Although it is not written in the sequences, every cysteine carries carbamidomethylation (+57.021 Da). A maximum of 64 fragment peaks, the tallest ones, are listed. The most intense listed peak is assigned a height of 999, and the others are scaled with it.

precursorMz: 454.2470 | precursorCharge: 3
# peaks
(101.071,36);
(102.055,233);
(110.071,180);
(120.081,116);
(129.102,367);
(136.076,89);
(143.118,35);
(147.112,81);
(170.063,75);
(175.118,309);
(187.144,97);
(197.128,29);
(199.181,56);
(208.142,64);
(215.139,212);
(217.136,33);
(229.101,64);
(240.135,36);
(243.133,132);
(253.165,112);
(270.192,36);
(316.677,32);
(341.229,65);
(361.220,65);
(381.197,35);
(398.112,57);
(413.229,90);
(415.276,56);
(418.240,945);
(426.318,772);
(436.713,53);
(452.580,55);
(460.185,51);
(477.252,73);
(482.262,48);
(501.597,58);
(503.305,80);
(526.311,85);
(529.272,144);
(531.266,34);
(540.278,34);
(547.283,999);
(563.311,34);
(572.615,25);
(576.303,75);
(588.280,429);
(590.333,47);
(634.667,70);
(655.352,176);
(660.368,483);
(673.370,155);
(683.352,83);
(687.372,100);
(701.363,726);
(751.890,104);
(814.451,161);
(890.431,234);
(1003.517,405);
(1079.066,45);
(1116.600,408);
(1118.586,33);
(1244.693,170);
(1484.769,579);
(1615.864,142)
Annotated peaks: immonium E = 102.055 | y1 = 175.118 | int(LE-CO) = 215.139 | int(LE) = 243.133 | y3 = 361.220 | y4 = 418.240 | int(CLEG) = 460.185 | y5-H2O = 529.272 | b4 = 531.266 | y5 = 547.283 | b5 = 588.280 | y6 = 660.368 | a6 = 673.370 | b6-H2O = 683.352 | b6 = 701.363 | b7 = 814.451
Putative peptide: KCLEGILEGSVR
Probability correct: 0.99
Chemical formula: C57H101N17O19S
Backbone bonds with an ion: 7 of 11
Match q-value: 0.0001
Source protein: E3 ubiquitin-protein ligase TRIM13 (TRIM13, O60858)
Protein positions: 32-43
Residues the ladder does not order: K1-E4, S10-V11

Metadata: The biological material was derived from Homo sapiens. Conditions of this sample: strain: HCT116; material: cells; treatment: DSP crosslinking; extract: immunoprecipitation, on-bead tryptic digest. The digest was prepared with trypsin. Which instrument? Q Exactive Plus. Peaks come from MaxQuant's processed lists, in which most multiply charged fragments are given as 1+.